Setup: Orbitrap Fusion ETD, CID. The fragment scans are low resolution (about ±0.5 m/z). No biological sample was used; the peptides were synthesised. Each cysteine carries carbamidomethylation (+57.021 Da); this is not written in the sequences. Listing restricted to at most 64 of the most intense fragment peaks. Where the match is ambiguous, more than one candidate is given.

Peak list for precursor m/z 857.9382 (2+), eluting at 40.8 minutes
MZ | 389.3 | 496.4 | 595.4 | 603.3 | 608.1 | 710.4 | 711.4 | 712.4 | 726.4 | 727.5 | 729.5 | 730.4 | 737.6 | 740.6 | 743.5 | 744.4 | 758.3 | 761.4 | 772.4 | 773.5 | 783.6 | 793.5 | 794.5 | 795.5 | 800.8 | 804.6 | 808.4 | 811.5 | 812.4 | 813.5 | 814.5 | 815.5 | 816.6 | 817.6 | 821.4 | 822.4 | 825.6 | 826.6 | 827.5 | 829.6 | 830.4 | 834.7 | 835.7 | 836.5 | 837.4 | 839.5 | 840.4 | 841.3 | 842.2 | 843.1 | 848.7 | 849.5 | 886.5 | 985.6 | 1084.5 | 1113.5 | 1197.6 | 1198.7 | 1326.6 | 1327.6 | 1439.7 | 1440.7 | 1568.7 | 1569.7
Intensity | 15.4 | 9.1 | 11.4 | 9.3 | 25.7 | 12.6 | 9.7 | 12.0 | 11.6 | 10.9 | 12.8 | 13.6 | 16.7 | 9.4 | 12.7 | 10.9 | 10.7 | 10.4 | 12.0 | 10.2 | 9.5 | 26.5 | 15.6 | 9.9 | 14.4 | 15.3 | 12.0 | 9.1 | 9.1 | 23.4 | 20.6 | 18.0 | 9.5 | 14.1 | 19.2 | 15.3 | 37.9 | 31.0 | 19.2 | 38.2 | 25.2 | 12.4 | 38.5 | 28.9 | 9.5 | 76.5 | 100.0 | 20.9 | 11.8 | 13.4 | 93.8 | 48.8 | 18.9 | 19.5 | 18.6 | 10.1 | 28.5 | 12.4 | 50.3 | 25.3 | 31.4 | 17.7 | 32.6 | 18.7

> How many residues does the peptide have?
14 residues in total.

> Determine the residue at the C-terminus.
Lysine, K.

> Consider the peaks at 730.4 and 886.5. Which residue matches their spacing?
Observed difference: 156.1. Matching residue: arginine (R). Residue mass: 156.1.

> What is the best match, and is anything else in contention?
* [Gln->pyro-Glu]-QEMETQVRVLELEK	99%

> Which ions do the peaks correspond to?
precursor-H2O++ 848.7; b11+ 1326.6; b13+ 1568.7; b12+ 1439.7; b10+ 1197.6; y10++ 608.1; b11+ isotope 1327.6; y8+ 985.6; y7+ 886.5; b13+ isotope 1569.7; b9+ 1084.5; b12+ isotope 1440.7; y3+ 389.3; y6+ 730.4; b10+ isotope 1198.7; y6-H2O+ or b6-H2O+ 712.4; y9+ 1113.5; b7-NH3+ 812.4

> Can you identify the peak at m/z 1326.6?
At m/z 1326.6: b11+, corresponding to the first 11 residues (QEMETQVRVLE), charge 1+.

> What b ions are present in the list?
b9, b10, b11, b12 and b13.

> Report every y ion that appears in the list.
y3, y6, y7, y8, y9 and y10.